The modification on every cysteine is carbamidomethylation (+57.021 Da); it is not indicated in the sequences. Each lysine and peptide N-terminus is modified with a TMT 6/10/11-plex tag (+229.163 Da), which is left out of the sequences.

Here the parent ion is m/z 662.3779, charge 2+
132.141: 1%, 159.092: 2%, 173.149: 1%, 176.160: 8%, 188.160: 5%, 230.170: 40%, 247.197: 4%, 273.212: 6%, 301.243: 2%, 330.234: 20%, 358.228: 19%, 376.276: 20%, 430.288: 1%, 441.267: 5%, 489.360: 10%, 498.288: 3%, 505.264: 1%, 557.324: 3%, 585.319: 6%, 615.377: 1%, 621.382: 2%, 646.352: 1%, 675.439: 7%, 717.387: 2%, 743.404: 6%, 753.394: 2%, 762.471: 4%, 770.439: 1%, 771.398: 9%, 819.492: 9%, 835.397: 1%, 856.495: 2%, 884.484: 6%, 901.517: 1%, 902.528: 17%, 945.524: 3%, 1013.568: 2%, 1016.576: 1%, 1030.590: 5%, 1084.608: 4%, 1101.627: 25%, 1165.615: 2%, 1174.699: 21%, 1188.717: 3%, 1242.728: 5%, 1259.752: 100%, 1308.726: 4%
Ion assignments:
376.276	y1
489.360	y2
675.439	y3
762.471	y4
819.492	y5
358.228	b1
505.264	b2
835.397	b5
902.528	y6-CH4SO
441.267	b2-CH4SO
498.288	b3-CH4SO
585.319	b4-CH4SO
771.398	b5-CH4SO
884.484	b6-CH4SO
330.234	a1
159.092	imm W
230.170	intact tag
Sequences that fit:
#1 QM(ox)GSWLK, probability 0.99
PTMs: oxidation on M2
Chemical formula: C54[13C]8H100N12[15N]2O15S
Matched intensity: 44%
Backbone bonds with an ion: 6 of 6
Stretches of unproven order: none

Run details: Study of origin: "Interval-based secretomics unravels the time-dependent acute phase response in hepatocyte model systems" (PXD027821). Source organism: Homo sapiens. Secretomes dried, processed by SP3, digested with trypsin/LysC, TMT-labelled, pooled, high-pH reversed-phase fractionated into 8 fractions; nanoLC C18 50 cm, DDA on Q Exactive Plus or Orbitrap Fusion Lumos. Sample details: material: secretome (cell culture supernatant). The peptides come from proteins digested with trypsin.